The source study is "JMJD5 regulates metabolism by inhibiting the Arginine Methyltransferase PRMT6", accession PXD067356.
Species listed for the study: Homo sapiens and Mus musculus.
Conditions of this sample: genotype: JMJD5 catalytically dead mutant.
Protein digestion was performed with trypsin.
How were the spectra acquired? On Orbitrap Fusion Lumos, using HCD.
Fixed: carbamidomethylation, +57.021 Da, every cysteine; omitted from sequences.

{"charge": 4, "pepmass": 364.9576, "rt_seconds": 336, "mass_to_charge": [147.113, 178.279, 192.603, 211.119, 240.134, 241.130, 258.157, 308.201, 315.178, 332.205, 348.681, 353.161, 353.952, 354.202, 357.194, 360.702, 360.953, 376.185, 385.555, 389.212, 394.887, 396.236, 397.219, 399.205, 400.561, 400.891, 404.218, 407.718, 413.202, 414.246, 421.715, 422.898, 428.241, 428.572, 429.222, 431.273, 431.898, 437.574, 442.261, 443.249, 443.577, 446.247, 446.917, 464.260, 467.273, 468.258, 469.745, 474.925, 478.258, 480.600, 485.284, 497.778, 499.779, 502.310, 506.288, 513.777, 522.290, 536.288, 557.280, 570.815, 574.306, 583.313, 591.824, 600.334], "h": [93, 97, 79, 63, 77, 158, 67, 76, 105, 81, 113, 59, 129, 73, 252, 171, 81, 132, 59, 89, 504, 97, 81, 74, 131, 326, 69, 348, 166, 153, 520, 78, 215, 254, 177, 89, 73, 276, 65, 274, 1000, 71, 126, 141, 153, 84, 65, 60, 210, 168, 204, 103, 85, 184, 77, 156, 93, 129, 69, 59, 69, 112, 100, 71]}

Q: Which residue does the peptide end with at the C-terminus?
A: Lysine (K)

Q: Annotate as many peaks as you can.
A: 147.113 y(1) +K | 431.273 y(3) +RQ | 502.310 y(4) +A | 308.201 y(5)^2 +L | 600.334 y(10)^2 | 400.561 y(10)^3 | 258.157 b(2) +TR | 315.178 b(3) +G | 429.222 b(4) +N | 557.280 b(5) +Q | 357.194 b(6)^2 +R | 421.715 b(7)^2 +E | 478.258 b(8)^2 +L | 513.777 b(9)^2 +A | 591.824 b(10)^2 +R | 394.887 b(10)^3 | 437.574 b(11)^3 +Q | 414.246 y(3)-NH3 | 485.284 y(4)-NH3 | 442.261 y(7)-NH3^2 | 506.288 y(8)-NH3^2 | 241.130 b(2)-NH3 | 348.681 b(6)-NH3^2 | 413.202 b(7)-NH3^2 | 469.745 b(8)-NH3^2 | 583.313 b(10)-NH3^2 | 360.702 parent-NH3^4 | 360.953 parent-NH3^4 iso1

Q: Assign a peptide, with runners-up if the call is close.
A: TRGNQRELARQK
Certainty: high, 99%

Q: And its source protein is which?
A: Small EDRK-rich factor 2 (SERF2, P84101, Homo sapiens), residues 2 to 13; number of other genes with the same peptide: 1.

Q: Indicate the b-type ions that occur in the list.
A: b2, b3, b4, b5, b6, b7, b8, b9, b10 and b11.